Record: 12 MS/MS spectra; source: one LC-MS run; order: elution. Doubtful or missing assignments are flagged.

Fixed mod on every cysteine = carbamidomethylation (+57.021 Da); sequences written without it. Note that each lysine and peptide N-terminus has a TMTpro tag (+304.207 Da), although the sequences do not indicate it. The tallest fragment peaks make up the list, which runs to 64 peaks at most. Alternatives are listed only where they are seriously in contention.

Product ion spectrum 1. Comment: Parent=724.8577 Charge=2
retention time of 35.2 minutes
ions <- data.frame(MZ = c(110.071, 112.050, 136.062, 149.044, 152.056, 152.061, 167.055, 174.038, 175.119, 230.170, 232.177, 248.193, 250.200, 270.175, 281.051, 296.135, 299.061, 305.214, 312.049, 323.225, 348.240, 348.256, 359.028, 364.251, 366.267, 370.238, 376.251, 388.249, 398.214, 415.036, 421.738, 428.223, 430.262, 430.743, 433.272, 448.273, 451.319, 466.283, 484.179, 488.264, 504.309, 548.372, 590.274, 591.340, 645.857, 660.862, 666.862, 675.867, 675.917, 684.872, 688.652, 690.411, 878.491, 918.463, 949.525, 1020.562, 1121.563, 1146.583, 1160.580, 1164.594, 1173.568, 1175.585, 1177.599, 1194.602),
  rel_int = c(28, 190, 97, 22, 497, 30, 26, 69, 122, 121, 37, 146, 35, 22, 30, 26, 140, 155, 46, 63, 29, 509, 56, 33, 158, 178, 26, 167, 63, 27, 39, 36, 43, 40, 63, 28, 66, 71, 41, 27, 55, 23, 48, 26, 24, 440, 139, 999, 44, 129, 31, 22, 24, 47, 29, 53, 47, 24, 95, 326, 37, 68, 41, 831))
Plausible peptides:
#1 QASVTSAASS[Phospho]R, likely
#2 QASVTSAAS[Phospho]SR, unlikely
The peaks do not settle the modification site.
Species: Mus musculus
Neutral mass: 1447.701 Da
Annotated peaks under the best match: 175.12 -> y1 | 305.21 -> tag ion | 433.27 -> b1 | 504.31 -> b2 | 591.34 -> b3 | 675.87 -> parent-98^2+ | 690.41 -> b4 | 878.49 -> b6 | 918.46 -> y10-98 | 949.53 -> b7 | 1020.56 -> b8

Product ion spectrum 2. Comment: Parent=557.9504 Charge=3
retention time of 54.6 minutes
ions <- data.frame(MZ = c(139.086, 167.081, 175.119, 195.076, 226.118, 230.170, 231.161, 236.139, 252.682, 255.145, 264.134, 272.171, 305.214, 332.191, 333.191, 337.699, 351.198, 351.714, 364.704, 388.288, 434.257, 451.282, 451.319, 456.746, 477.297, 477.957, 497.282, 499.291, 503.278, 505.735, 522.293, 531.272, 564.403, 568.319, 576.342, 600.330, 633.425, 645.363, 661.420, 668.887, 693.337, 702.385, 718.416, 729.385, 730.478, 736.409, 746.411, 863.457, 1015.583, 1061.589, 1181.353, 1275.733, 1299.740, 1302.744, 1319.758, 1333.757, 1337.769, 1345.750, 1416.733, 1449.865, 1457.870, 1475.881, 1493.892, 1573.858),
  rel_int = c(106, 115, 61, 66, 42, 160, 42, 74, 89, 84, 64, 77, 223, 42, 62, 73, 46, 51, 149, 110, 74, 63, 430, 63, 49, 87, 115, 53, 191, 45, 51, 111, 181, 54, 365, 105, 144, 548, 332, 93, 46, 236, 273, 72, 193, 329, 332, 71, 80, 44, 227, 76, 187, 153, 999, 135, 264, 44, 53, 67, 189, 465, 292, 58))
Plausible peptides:
#1 RDST[Phospho]PS[Phospho]LK, probable
#2 RDS[Phospho]TPS[Phospho]LK, unlikely
The peaks do not settle the modification site.
Elemental formula: C53[13C]14H118N14[15N]4O26P2
Share of listed intensity explained: 26%
Cleavages seen: 5 of 7
Species: Mus musculus
Neutral mass: 1670.829 Da
Annotated peaks under the best match: 231.16 -> b1^2+ | 305.21 -> tag ion | 332.19 -> b3^2+ | 451.32 -> y1 | 505.74 -> b6-98^2+ | 564.40 -> y2 | 576.34 -> b2 | 633.43 -> y3-98 | 645.36 -> b3-18 | 730.48 -> y4-98 | 746.41 -> b4-98

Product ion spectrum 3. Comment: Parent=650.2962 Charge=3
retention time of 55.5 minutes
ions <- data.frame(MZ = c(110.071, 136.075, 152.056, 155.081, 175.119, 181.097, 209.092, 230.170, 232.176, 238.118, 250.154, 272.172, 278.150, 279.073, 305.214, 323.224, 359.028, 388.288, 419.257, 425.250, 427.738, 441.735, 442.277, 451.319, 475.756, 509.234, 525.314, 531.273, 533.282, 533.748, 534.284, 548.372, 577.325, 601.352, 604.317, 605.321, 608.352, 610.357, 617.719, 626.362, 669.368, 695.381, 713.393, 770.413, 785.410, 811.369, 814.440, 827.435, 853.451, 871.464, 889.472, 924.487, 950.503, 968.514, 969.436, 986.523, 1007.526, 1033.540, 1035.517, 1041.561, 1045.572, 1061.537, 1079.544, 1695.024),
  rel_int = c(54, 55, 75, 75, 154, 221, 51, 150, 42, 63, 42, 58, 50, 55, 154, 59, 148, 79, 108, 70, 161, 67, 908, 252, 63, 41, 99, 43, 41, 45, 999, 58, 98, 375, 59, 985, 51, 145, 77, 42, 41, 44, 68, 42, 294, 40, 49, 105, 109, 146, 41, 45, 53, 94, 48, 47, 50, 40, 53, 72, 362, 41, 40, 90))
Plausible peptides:
#1 NDAPT[Phospho]PGTSTT[Phospho]PGLR, probable
Elemental formula: C69[13C]7H128N20[15N]2O33P2
Share of listed intensity explained: 54%
Cleavages seen: 8 of 14
Species: Mus musculus
Neutral mass: 1947.867 Da
Annotated peaks: 155.08 -> internal-PG | 175.12 -> y1 | 279.07 -> internal-PT[Phospho] | 305.21 -> tag ion | 419.26 -> b1 | 425.25 -> y4-17 | 442.28 -> y4 | 525.31 -> y5-98 | 533.75 -> y10^2+ | 534.28 -> b2 | 577.33 -> a3 | 605.32 -> b3 | 626.36 -> y6-98 | 713.39 -> y7-98 | 785.41 -> b5-98 | 811.37 -> y7 | 814.44 -> y8-98 | 871.46 -> y9-98 | 968.51 -> y10-98 | 969.44 -> y9

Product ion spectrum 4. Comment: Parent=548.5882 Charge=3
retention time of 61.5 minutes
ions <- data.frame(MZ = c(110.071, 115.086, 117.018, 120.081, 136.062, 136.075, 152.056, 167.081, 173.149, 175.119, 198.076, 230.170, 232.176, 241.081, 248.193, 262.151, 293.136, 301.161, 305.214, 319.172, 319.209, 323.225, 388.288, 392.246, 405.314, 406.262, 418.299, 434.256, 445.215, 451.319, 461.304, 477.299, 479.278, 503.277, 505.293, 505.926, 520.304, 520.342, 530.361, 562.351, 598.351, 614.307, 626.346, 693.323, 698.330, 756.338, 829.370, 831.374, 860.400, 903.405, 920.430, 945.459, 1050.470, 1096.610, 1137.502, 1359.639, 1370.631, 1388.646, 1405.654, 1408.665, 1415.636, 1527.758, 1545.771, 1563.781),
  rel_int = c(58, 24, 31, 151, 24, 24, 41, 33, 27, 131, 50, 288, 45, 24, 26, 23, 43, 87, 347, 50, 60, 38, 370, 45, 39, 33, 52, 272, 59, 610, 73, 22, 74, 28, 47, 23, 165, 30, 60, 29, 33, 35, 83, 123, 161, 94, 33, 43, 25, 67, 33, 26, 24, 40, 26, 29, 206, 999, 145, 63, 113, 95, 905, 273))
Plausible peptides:
#1 SSFFGDRGS[Phospho]GSR, probable
Elemental formula: C60[13C]7H104N19[15N]2O25P
Share of listed intensity explained: 16%
Cleavages seen: 7 of 11
Species: Mus musculus
Neutral mass: 1642.743 Da
Annotated peaks: 120.08 -> F immonium | 175.12 -> y1 | 262.15 -> y2 | 301.16 -> y3-18 | 305.21 -> tag ion | 319.17 -> y3 | 392.25 -> b1 | 445.22 -> y5-98 | 479.28 -> b2 | 598.35 -> a3 | 614.31 -> b9-98^2+ | 626.35 -> b3 | 920.43 -> y9-98 | 945.46 -> b6

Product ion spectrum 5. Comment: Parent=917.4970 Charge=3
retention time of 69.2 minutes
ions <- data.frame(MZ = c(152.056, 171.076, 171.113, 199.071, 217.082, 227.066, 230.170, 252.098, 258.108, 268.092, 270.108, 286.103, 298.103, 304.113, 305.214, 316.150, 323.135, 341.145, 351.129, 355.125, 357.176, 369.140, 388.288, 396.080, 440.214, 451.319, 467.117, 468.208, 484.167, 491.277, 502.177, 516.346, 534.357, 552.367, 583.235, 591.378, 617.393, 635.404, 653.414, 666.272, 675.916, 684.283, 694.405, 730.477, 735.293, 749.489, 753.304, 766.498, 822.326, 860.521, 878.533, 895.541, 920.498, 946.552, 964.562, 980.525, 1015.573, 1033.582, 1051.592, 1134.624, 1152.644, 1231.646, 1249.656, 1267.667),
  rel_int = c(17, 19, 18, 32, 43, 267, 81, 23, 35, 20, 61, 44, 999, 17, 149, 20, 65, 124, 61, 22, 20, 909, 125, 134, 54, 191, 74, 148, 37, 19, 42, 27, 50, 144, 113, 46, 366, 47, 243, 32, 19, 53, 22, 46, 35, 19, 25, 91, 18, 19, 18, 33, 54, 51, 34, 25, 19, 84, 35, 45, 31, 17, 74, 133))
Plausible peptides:
#1 KGSLSSVT[Phospho]PSPTPENEK, possible
#2 KGSLSS[Phospho]VTPSPTPENEK, unlikely
#3 KGSLS[Phospho]SVTPSPTPENEK, unlikely
The peaks do not settle the modification site.
Neutral mass: 2749.469 Da
Annotated peaks under the best match: 305.21 -> tag ion | 451.32 -> y1 | 675.92 -> b8-98^2+ | 694.41 -> y3 | 920.50 -> y5

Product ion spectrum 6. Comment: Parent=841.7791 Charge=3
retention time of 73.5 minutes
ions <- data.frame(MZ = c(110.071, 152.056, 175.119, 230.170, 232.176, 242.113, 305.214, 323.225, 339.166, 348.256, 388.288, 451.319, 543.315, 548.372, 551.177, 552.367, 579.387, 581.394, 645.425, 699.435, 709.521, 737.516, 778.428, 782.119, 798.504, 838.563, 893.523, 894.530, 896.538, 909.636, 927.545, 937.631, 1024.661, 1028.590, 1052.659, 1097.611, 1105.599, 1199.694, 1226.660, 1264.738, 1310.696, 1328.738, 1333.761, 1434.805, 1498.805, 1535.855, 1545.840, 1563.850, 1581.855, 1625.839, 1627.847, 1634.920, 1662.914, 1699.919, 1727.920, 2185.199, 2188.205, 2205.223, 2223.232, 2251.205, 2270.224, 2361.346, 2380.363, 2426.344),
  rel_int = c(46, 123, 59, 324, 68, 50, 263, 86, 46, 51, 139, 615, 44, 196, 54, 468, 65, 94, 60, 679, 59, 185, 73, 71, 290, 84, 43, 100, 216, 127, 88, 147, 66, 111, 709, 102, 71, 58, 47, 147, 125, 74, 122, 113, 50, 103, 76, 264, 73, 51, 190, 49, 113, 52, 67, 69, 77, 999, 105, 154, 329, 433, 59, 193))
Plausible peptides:
#1 KTVDM[Oxidation]ES[Phospho]TEVFTK, probable
Elemental formula: C89[13C]21H183N18[15N]6O37PS
Share of listed intensity explained: 44%
Cleavages seen: 12 of 12
Species: Bos taurus
Neutral mass: 2522.315 Da
Annotated peaks: 305.21 -> tag ion | 451.32 -> y1 | 552.37 -> y2 | 699.44 -> y3 | 709.52 -> a1 | 737.52 -> b1 | 798.50 -> y4 | 838.56 -> b2 | 909.64 -> a3 | 927.55 -> y5 | 937.63 -> b3 | 1024.66 -> a4 | 1028.59 -> y6 | 1052.66 -> b4 | 1097.61 -> y7-98 | 1199.69 -> b5 | 1226.66 -> y8-98 | 1264.74 -> b6-64 | 1328.74 -> b6 | 1498.81 -> b8-98 | 1627.85 -> b9-98

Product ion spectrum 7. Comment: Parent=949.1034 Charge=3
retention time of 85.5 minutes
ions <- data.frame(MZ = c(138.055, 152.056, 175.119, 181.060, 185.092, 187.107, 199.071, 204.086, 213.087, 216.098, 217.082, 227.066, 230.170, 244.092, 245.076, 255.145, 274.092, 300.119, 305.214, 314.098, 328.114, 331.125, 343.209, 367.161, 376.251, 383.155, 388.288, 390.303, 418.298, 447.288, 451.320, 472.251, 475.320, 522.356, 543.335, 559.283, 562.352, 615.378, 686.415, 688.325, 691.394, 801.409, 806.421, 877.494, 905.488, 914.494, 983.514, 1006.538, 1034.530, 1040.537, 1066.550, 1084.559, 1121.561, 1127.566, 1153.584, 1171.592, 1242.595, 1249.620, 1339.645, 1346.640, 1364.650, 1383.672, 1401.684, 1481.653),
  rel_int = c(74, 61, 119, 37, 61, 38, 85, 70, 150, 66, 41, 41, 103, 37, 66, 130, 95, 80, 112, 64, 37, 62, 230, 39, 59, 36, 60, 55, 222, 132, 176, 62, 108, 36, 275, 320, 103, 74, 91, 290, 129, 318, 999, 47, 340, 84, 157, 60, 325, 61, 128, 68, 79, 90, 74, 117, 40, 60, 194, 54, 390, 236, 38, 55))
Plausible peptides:
#1 LGSEDVESQDPDSTS[Phospho]LLESEAPR, probable
Elemental formula: C108[13C]7H187N28[15N]2O51P
Share of listed intensity explained: 74%
Cleavages seen: 17 of 22
Species: Mus musculus
Neutral mass: 2844.288 Da
Annotated peaks: 175.12 -> y1 | 185.09 -> internal-DP-28 | 199.07 -> internal-SE-18 | 213.09 -> internal-DP | 216.10 -> internal-SQ | 217.08 -> internal-SE | 227.07 -> internal-ED-18 | 244.09 -> internal-QD | 245.08 -> internal-ED | 255.15 -> y2-17 | 300.12 -> internal-PDS | 305.21 -> tag ion | 328.11 -> internal-DPD | 331.13 -> internal-SQD | 343.21 -> y3 | 390.30 -> a1 | 418.30 -> b1 | 472.25 -> y4 | 475.32 -> b2 | 559.28 -> y5 | 562.35 -> b3 | 688.33 -> y6 | 691.39 -> b4 | 801.41 -> y7 | 806.42 -> b5 | 877.49 -> a6 | 905.49 -> b6 | 914.49 -> y8 | 983.51 -> y9-98 | 1006.54 -> a7 | 1034.53 -> b7 | 1084.56 -> y10-98 | 1121.56 -> b8 | 1171.59 -> y11-98 | 1249.62 -> b9 | 1346.64 -> b10-18 | 1364.65 -> b10 | 1383.67 -> y13-98 | 1481.65 -> y13

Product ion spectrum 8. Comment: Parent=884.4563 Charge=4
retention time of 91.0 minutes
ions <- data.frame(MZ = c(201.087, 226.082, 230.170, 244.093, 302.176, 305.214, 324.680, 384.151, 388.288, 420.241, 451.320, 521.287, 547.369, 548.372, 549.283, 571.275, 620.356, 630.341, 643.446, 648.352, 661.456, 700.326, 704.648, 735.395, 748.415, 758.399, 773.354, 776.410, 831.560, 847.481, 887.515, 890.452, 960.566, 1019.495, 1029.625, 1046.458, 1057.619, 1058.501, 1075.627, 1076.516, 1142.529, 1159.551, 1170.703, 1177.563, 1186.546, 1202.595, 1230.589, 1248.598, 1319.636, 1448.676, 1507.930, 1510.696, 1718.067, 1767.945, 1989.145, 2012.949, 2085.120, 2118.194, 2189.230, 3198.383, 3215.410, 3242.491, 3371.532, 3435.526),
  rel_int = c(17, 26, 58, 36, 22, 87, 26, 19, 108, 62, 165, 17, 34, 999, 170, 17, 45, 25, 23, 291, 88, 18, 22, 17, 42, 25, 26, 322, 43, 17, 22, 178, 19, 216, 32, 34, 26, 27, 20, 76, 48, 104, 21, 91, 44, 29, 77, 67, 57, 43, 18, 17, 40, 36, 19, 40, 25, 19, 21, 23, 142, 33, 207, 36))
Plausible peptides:
#1 DEVQNEGTAAES[Phospho]DSPLKEDGLLPK, likely
#2 DEVQNEGTAAESDS[Phospho]PLKEDGLLPK, unlikely
The peaks do not settle the modification site.
Species: Mus musculus
Neutral mass: 3533.796 Da
Annotated peaks under the best match: 201.09 -> internal-AE | 226.08 -> internal-NE-18 | 244.09 -> internal-NE | 305.21 -> tag ion | 420.24 -> b1 | 451.32 -> y1 | 521.29 -> a2 | 548.37 -> y2 | 549.28 -> b2 | 620.36 -> a3 | 630.34 -> b3-18 | 643.45 -> y3-18 | 648.35 -> b3 | 661.46 -> y3 | 748.42 -> a4 | 758.40 -> b4-18 | 776.41 -> b4 | 831.56 -> y5 | 887.52 -> internal-PLKED | 890.45 -> b5 | 960.57 -> y12^2+ | 1019.50 -> b6 | 1057.62 -> y7-18 | 1058.50 -> b7-18 | 1075.63 -> y7 | 1076.52 -> b7 | 1159.55 -> b8-18 | 1177.56 -> b8 | 1230.59 -> b17^2+ | 1248.60 -> b9 | 1319.64 -> b10 | 1448.68 -> b11 | 1507.93 -> y8 | 1718.07 -> y10 | 1989.15 -> y13-98 | 2118.19 -> y14-98 | 2189.23 -> y15-98

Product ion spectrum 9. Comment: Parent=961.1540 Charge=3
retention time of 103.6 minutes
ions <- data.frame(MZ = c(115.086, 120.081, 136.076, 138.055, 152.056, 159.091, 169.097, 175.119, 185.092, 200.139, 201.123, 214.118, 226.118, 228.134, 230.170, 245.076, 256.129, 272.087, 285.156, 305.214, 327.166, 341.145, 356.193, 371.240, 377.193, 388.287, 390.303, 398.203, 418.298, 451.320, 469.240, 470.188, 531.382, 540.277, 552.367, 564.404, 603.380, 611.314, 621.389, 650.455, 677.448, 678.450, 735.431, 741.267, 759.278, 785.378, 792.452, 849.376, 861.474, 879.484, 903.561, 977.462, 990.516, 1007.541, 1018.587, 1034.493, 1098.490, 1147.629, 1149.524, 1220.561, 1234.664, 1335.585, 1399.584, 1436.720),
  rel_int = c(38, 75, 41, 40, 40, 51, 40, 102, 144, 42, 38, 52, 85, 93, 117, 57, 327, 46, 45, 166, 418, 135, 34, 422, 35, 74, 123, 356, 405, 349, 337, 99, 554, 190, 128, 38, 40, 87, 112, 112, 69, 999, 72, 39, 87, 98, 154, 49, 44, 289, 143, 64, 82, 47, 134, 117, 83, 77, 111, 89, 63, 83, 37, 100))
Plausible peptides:
#1 IIFPQDESSDLNLQSGNS[Phospho]TK, confident
Elemental formula: C109[13C]14H200N27[15N]4O45P
Share of listed intensity explained: 53%
Cleavages seen: 11 of 19
Species: Mus musculus
Neutral mass: 2880.440 Da
Annotated peaks: 120.08 -> F immonium | 200.14 -> internal-LN-28 | 226.12 -> internal-PQ | 228.13 -> internal-LN | 245.08 -> internal-DE | 305.21 -> tag ion | 341.15 -> internal-PQD | 356.19 -> internal-NLQ | 390.30 -> a1 | 418.30 -> b1 | 451.32 -> y1 | 470.19 -> internal-PQDE | 531.38 -> b2 | 552.37 -> y2 | 621.39 -> y3-98 | 650.46 -> a3 | 678.45 -> b3 | 735.43 -> y4-98 | 792.45 -> y5-98 | 879.48 -> y6-98 | 903.56 -> b5 | 977.46 -> y6 | 1007.54 -> y7-98 | 1018.59 -> b6 | 1147.63 -> b7 | 1234.66 -> b8 | 1436.72 -> b10

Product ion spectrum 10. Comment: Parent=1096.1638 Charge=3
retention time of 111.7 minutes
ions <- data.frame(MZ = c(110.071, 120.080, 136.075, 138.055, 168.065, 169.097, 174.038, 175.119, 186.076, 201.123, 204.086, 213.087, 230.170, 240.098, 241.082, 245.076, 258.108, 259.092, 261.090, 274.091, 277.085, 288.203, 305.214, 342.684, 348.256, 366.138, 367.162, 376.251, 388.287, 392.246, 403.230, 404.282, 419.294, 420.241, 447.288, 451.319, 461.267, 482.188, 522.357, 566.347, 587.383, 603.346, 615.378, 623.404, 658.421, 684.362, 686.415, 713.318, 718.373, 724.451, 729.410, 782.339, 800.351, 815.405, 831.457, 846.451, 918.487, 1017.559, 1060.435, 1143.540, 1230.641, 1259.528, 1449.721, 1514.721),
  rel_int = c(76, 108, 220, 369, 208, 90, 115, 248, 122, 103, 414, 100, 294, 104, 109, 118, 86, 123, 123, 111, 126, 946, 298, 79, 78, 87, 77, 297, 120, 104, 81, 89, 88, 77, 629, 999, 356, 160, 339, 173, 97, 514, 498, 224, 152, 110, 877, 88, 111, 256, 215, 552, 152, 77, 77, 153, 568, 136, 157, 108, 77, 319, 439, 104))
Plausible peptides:
#1 SS[Phospho]PGSMEQAALGDSAGYM[Oxidation]EVSLDSLDLR, confident
Elemental formula: C127[13C]7H218N33[15N]2O54PS2
Share of listed intensity explained: 37%
Cleavages seen: 13 of 27
Species: Mus musculus
Neutral mass: 3285.470 Da
Annotated peaks: 136.08 -> Y immonium | 175.12 -> y1 | 288.20 -> y2 | 305.21 -> tag ion | 392.25 -> b1 | 403.23 -> y3 | 461.27 -> b2-98 | 603.35 -> y5 | 713.32 -> b4 | 718.37 -> y6 | 782.34 -> b5-18 | 800.35 -> b5 | 831.46 -> y7 | 918.49 -> y8 | 1017.56 -> y9 | 1060.44 -> b7 | 1259.53 -> b9 | 1449.72 -> y13-64

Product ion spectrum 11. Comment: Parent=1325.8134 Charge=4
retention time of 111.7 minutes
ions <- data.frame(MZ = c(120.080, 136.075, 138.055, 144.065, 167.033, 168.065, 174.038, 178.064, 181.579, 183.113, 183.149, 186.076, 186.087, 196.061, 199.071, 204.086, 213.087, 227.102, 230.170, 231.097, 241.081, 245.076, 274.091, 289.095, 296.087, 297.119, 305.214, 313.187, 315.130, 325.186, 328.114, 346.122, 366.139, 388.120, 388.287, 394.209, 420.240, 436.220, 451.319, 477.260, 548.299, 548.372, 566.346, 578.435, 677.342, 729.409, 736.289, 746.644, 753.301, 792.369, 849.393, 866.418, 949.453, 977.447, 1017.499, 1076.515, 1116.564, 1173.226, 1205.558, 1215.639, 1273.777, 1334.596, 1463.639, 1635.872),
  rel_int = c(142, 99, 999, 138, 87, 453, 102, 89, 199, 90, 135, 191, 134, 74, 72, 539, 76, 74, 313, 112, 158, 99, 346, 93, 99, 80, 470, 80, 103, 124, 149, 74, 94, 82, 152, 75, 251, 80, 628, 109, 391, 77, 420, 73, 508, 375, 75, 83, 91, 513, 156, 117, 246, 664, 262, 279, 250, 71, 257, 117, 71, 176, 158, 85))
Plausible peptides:
#1 DGAEDGQVEEEPLNS[Phospho]EDDVS[Phospho]DEEGQELFDTENVVVCQYDK, possible
#2 DGAEDGQVEEEPLNS[Phospho]EDDVSDEEGQELFDT[Phospho]ENVVVCQYDK, unlikely
#3 DGAEDGQVEEEPLNSEDDVS[Phospho]DEEGQELFDT[Phospho]ENVVVCQYDK, unlikely
The peaks do not settle the modification site.
Species: Mus musculus
Neutral mass: 5299.224 Da
Annotated peaks under the best match: 120.08 -> F immonium | 136.08 -> Y immonium | 186.09 -> internal-GQ | 213.09 -> internal-TE-18 | 227.10 -> internal-EP | 231.10 -> internal-TE | 245.08 -> internal-ED | 289.10 -> internal-CQ | 297.12 -> internal-EGQ-18 | 305.21 -> tag ion | 313.19 -> internal-NVV | 315.13 -> internal-EGQ | 325.19 -> internal-PLN | 328.11 -> internal-DTE-18 | 346.12 -> internal-DTE | 420.24 -> b1 | 451.32 -> y1 | 477.26 -> b2 | 548.30 -> b3 | 566.35 -> y2 | 677.34 -> b4 | 729.41 -> y3 | 792.37 -> b5 | 849.39 -> b6 | 949.45 -> a7 | 977.45 -> b7 | 1017.50 -> y5 | 1076.52 -> b8 | 1116.56 -> y6 | 1205.56 -> b9 | 1215.64 -> y7 | 1334.60 -> b10 | 1463.64 -> b11

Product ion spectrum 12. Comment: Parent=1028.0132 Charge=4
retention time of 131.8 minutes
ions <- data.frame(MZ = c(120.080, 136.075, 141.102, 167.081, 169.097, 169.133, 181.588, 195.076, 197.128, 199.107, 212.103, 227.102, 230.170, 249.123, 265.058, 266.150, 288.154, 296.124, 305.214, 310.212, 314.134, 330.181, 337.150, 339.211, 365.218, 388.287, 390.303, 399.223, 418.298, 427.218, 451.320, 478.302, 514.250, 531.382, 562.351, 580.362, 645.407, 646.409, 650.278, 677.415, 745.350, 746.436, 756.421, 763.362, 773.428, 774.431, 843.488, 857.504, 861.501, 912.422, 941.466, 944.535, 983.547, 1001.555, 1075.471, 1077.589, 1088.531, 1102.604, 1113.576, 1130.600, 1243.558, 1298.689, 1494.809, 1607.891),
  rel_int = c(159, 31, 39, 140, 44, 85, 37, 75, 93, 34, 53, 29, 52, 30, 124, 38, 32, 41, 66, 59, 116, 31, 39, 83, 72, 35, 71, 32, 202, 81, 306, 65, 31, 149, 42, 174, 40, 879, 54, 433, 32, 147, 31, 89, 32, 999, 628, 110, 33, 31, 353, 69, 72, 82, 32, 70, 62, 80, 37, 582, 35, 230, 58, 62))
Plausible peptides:
#1 ILDPNSGEPAPVLSS[Phospho]PTPTDLSTFLSFPS[Phospho]PEK, possible
#2 ILDPNSGEPAPVLSSPT[Phospho]PTDLSTFLSFPS[Phospho]PEK, unlikely
#3 ILDPNSGEPAPVLSSPTPTDLS[Phospho]TFLSFPS[Phospho]PEK, unlikely
#4 ILDPNSGEPAPVLS[Phospho]SPTPTDLSTFLSFPS[Phospho]PEK, unlikely
The peaks do not settle the modification site.
Species: Mus musculus
Neutral mass: 4108.024 Da
Annotated peaks under the best match: 120.08 -> F immonium | 141.10 -> internal-PA-28 | 169.10 -> internal-PA | 169.13 -> internal-PV-28 | 197.13 -> internal-PV | 199.11 -> internal-PT | 212.10 -> internal-PN | 227.10 -> internal-EP | 249.12 -> internal-TF | 265.06 -> internal-S[Phospho]P | 266.15 -> internal-PAP | 296.12 -> internal-PTD-18 | 305.21 -> tag ion | 310.21 -> internal-PVL | 314.13 -> internal-PTD | 339.21 -> y3^2+ | 365.22 -> internal-PAPV | 390.30 -> a1 | 418.30 -> b1 | 427.22 -> internal-PTDL | 451.32 -> y1 | 478.30 -> internal-PAPVL | 514.25 -> internal-PTDLS | 531.38 -> b2 | 562.35 -> y2-18 | 580.36 -> y2 | 646.41 -> b3 | 677.42 -> y3 | 746.44 -> y4-98 | 843.49 -> y5-98 | 857.50 -> b5 | 941.47 -> y5 | 944.54 -> b6 | 983.55 -> b7-18 | 1001.56 -> b7 | 1077.59 -> y7-98 | 1088.53 -> y6 | 1102.60 -> a8 | 1113.58 -> b8-17 | 1130.60 -> b8 | 1298.69 -> b10 | 1494.81 -> b12 | 1607.89 -> b13

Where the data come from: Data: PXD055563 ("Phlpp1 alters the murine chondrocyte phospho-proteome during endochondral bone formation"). Sample from Mus musculus. Peptides were generated by digestion with trypsin. Spectra were acquired on Orbitrap Fusion Lumos.